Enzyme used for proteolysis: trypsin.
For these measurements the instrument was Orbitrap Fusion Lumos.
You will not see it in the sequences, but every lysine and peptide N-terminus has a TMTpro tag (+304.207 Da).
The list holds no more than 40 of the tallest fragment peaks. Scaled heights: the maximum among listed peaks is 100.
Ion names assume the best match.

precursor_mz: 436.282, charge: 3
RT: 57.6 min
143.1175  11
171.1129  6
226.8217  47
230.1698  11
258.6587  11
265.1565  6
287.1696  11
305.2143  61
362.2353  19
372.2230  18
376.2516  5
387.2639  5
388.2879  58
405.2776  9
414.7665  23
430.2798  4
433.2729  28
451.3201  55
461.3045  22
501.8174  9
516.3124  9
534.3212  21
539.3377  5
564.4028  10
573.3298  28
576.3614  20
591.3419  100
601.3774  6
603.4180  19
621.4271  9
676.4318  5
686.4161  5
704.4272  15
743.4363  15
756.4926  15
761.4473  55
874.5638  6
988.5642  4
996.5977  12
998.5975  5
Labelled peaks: nothing assigned
First choice: no peptide assigned